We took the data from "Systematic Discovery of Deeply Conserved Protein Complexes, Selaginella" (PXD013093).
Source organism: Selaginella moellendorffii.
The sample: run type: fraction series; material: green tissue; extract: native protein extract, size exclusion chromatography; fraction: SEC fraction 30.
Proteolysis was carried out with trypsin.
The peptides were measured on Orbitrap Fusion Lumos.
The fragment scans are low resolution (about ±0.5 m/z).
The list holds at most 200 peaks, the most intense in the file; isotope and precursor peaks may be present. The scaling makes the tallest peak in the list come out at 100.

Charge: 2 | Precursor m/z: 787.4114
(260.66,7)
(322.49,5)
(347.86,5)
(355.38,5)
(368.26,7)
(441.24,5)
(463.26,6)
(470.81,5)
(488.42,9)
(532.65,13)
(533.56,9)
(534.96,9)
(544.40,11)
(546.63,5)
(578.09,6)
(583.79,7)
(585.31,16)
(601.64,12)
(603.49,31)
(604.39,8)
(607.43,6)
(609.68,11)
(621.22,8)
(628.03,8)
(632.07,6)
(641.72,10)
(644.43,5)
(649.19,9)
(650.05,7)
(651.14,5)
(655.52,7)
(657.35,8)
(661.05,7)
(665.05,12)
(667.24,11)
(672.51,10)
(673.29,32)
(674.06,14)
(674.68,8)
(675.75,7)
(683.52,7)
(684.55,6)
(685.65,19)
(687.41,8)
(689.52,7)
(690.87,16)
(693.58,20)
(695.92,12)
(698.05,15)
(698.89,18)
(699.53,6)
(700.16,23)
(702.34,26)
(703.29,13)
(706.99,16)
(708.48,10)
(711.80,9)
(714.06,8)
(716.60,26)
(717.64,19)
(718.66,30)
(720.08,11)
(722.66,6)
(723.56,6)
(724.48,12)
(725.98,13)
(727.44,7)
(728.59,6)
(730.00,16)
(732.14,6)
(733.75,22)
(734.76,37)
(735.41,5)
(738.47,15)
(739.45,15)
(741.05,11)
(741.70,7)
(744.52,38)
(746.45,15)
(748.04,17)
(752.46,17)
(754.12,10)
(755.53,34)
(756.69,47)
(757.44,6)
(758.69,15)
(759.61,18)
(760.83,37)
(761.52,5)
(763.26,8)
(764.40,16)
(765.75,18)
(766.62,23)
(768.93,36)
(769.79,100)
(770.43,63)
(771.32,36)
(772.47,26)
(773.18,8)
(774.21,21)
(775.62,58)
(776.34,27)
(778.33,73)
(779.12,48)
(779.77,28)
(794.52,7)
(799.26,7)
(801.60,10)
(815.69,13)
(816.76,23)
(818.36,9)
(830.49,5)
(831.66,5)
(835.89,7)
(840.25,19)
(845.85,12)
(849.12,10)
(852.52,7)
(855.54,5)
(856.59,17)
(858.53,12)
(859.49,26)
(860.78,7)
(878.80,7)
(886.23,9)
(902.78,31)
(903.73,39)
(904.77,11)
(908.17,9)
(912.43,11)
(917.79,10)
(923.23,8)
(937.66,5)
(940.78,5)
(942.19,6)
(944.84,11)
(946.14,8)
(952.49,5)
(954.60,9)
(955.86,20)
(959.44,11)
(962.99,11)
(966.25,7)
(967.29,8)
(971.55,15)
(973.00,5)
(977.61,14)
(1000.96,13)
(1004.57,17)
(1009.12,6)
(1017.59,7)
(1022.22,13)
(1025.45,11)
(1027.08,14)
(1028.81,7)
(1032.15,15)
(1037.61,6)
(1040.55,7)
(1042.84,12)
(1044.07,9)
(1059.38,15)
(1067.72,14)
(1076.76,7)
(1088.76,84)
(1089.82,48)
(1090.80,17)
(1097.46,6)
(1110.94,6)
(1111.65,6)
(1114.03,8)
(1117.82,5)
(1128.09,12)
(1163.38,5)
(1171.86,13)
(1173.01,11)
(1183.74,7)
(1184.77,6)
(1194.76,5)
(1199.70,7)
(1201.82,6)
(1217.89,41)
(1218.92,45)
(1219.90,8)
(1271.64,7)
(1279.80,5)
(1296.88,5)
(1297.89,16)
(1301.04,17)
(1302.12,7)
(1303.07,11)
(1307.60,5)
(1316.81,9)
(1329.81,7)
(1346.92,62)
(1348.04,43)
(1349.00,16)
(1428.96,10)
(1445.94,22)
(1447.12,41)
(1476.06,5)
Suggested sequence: KVEEGESVLAEEVR
Est. probability: 99%
Modified residues: none; Calculated monoisotopic mass: 1572.7995 Da; Precursor mass error: +5.5 ppm; Intensity explained: 20%; Cleavages seen: 10 of 13; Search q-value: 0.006; Residues the ladder does not order: G5-E6, E12-R14
Peak annotations:
* 532.65 = y4
* 603.49 = y5
* 604.39 = y5 13C
* 609.68 = y11^2+
* 655.52 = b6-NH3
* 672.51 = b6
* 716.60 = y6
* 759.61 = b7
* 778.33 = precursor-H2O^2+
* 815.69 = y7
* 902.78 = y8
* 1042.84 = b10
* 1088.76 = y10
* 1089.82 = y10 13C
* 1171.86 = b11
* 1173.01 = b11 13C
* 1217.89 = y11
* 1329.81 = y12-NH3
* 1346.92 = y12
* 1348.04 = y12 13C
* 1428.96 = y13-NH3
* 1445.94 = y13